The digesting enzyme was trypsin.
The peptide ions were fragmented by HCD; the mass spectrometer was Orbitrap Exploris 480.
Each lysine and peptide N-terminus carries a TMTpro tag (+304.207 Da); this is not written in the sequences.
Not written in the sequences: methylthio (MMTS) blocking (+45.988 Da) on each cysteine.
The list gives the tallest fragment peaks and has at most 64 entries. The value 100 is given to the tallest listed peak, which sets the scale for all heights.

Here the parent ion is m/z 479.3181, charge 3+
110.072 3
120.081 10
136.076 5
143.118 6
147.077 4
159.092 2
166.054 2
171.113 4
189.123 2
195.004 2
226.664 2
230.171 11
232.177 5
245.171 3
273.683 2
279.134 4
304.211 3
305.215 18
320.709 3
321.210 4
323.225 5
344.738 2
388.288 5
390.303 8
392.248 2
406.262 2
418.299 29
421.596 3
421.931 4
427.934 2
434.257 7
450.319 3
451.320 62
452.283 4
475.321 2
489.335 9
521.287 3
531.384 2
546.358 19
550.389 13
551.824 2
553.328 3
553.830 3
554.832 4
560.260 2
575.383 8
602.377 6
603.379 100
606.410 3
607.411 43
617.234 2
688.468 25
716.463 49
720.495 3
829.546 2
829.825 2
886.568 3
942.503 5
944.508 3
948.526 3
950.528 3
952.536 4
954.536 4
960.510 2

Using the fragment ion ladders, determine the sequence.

The neutral mass of the precursor (m/z 479.3181, 3+) is 1434.932 Da.

y ladder from the C-terminus, baseline water + proton = 19.018:
y1 451.320: +432.302 = K(+304.21)
y2 550.389: +99.069 = V
y3 607.411: +57.022 = G
y4 720.495: +113.084 = L/I
The last y ion falls 715.44 short of MH+, which corresponds to residues not identified by this step

Starting from a proton (1.007), the b series reads from the N-terminus:
b1 418.299: +417.292 = L/I with the terminal +304.21
b2 489.335: +71.036 = A
b3 546.358: +57.023 = G
b4 603.379: +57.021 = G
b5 716.463: +113.084 = L/I
b6 829.546: +113.083 = L/I
b7 886.568: +57.022 = G
(MH+ - H2O) less the final b ion: 531.36 = maybe K(+304.21) + V; order not shown

Answer: the peptide is LAGGIIGVK, with calculated mass 1434.942 Da. The masses do not tell L from I, so that choice is not read from the ladders.

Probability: 0.99
Peak assignments:
y_1 +K 451.320
y_2 +V 550.389
y_3 +G 607.411
y_3^2+ 304.211
y_4 +I 720.495
b_1 +L 418.299
b_2 +A 489.335
b_3 +G 546.358
b_4 +G 603.379
b_5 +I 716.463
b_6 +I 829.546
b_7 +G 886.568
a_1 390.303
a_4 575.383
a_5 688.468
int GI-28 143.118
int GI 171.113
tag ion 305.215